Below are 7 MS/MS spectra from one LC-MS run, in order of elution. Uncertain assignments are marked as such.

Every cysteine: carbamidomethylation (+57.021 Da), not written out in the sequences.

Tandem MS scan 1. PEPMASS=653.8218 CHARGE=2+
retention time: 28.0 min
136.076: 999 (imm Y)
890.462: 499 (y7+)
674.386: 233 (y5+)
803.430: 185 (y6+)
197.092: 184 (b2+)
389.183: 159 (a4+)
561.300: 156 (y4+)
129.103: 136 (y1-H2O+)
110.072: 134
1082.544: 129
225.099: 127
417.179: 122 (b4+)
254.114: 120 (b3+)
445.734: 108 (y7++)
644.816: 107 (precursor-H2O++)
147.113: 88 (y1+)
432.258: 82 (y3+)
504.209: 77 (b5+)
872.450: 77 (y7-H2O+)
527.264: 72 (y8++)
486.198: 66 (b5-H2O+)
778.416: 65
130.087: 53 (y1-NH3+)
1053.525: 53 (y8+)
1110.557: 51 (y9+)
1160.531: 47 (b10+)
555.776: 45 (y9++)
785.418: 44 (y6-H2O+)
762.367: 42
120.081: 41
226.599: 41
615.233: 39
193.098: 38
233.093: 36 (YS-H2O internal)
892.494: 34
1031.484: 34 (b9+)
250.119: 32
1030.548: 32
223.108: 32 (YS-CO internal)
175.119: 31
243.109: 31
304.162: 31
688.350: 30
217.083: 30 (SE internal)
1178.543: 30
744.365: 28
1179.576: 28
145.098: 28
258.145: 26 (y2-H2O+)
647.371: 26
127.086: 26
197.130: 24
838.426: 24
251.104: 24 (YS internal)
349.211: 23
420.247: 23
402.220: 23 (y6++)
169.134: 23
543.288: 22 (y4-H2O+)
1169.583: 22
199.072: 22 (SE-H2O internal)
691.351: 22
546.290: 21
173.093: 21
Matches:
- VN(-17.03)GYSEIEREK, probability 75%
- anything else, probability 25%

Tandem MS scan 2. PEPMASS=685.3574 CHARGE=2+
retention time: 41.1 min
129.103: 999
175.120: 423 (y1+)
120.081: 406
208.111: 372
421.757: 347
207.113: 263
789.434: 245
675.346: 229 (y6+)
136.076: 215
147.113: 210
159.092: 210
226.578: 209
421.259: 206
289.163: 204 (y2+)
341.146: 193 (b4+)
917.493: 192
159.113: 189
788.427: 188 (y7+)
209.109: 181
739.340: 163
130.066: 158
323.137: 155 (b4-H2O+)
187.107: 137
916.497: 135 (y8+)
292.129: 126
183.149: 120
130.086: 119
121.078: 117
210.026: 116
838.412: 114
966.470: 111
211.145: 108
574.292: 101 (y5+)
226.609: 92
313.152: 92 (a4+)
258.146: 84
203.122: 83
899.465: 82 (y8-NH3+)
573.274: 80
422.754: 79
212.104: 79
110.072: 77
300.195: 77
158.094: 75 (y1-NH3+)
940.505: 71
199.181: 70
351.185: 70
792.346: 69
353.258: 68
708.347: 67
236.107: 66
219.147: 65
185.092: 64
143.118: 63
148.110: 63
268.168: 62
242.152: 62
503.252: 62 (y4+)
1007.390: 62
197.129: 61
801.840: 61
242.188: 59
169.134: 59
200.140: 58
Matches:
- D(-18.01)GSVLQLTAVDNR, probability 70%
- DGS(-18.01)VLQLTAVDNR, probability 15%
- anything else, probability 15%
The site of the modification is ambiguous.

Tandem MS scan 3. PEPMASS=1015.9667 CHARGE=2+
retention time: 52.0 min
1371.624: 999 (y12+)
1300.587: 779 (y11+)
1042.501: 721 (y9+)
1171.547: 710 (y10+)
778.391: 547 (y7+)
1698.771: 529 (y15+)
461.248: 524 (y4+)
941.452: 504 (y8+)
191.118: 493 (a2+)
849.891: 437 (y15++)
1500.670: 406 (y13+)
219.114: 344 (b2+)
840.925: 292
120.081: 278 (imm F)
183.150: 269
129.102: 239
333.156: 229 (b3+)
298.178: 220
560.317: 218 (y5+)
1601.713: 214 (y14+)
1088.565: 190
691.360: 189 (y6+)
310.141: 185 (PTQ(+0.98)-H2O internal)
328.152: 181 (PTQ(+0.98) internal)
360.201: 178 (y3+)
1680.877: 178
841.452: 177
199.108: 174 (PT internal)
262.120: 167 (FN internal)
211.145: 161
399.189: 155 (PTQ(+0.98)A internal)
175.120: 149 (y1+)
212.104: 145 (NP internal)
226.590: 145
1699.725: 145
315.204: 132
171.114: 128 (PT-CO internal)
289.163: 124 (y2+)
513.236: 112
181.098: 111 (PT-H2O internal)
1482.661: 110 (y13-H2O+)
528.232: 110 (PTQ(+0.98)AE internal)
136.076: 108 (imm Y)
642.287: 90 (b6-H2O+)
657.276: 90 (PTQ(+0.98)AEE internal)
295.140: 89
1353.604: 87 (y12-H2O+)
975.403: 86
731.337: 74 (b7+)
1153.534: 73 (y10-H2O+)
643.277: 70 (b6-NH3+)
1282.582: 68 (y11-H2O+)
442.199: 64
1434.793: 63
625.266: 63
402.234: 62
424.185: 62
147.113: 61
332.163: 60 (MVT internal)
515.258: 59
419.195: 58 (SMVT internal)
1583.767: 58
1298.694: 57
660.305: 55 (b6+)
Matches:
- AFNPTQ(+0.98)AEETYSMVTANR, probability 99%

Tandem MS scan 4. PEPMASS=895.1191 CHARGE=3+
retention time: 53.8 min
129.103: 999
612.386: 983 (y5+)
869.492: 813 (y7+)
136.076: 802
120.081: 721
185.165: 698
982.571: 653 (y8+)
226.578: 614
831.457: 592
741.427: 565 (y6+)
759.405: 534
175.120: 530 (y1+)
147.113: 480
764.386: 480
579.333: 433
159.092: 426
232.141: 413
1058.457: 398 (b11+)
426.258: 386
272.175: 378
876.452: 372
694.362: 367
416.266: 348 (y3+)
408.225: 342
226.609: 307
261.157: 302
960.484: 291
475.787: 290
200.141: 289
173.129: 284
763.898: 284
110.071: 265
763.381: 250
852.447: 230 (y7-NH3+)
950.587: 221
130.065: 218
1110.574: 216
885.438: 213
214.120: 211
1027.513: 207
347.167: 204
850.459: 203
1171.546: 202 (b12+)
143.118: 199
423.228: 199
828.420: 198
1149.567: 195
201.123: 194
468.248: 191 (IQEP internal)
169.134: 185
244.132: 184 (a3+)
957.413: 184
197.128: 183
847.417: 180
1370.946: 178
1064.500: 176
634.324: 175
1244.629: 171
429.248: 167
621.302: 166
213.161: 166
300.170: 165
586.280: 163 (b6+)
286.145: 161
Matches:
- AAEKGENGEGDISLDDVIQEPVLQR as its M+1 isotope, probability 90%

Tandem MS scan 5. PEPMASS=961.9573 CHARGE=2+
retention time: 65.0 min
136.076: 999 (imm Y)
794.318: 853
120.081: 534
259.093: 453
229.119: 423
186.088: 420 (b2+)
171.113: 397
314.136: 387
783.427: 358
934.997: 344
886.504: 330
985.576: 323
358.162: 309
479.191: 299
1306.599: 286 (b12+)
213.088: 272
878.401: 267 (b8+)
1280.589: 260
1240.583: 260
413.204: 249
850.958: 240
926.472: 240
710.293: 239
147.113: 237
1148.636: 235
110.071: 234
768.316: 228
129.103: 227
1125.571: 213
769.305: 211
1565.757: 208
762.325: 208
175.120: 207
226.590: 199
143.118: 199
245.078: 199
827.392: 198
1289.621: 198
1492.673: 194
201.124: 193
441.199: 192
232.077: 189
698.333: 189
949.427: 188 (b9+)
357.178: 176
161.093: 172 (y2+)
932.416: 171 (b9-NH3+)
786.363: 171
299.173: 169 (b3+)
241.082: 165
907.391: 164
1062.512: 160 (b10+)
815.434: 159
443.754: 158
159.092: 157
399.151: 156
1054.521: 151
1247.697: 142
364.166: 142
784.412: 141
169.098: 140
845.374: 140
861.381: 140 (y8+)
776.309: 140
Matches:
- ANISTNNYALDEVEEVAA, probability 85%
- anything else, probability 15%

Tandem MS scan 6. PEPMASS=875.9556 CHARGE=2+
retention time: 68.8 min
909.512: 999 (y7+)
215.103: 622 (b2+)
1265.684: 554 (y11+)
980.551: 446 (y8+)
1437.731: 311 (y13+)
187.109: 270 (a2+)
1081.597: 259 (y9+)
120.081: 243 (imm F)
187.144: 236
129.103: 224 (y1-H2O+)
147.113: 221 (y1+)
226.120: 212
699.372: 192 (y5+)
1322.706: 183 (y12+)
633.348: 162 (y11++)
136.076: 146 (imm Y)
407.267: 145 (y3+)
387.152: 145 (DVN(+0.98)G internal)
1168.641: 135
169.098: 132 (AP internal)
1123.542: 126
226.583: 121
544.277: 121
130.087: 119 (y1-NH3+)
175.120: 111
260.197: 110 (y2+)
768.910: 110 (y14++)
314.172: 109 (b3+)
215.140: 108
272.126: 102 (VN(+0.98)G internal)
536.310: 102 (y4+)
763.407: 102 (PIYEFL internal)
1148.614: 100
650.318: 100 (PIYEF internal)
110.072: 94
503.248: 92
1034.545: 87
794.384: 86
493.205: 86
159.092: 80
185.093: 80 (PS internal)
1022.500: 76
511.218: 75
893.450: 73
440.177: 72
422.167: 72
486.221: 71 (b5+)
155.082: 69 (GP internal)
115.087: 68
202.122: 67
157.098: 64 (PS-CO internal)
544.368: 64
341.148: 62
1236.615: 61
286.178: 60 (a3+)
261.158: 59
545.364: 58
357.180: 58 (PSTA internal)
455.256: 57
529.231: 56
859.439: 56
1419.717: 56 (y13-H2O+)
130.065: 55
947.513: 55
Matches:
- VDVN(+0.98)GPSTAPIYEFLK, probability 99%

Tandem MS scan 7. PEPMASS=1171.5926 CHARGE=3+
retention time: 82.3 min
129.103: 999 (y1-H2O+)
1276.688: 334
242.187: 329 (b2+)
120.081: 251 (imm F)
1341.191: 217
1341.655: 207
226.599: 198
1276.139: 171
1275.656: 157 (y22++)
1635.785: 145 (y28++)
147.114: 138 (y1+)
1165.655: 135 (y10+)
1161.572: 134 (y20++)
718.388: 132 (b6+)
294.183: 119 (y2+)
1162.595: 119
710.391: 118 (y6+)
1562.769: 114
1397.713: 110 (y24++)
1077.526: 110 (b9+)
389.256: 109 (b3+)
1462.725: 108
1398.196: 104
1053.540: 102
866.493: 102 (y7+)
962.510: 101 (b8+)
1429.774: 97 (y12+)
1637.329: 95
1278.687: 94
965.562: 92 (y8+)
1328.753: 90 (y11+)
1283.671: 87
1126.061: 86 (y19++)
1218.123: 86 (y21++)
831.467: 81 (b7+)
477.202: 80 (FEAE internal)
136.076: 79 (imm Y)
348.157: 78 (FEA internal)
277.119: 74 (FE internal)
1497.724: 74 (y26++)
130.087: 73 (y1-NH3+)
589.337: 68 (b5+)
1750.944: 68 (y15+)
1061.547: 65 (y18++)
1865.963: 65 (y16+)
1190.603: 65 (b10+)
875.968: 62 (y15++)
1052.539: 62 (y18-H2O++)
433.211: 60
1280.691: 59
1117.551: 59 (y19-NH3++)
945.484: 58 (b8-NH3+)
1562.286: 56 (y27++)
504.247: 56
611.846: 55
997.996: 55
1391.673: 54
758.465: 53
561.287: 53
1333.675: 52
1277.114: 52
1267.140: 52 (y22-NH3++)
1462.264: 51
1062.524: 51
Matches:
- LKFEAELMDLAEQQDSSFTYSIVRPTAFFK as its M+1 isotope, probability 99%

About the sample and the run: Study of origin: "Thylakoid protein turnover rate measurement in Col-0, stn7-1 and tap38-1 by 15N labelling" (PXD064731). The sample was obtained from Arabidopsis thaliana. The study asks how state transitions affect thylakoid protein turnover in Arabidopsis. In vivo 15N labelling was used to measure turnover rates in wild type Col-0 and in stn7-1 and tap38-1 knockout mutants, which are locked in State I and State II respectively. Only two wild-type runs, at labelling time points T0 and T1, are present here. Sample conditions: strain: Col-0; genotype: wild type; treatment: 15N metabolic labelling. Protease: trypsin. Fragmentation by HCD; spectra measured on Orbitrap Exploris 240.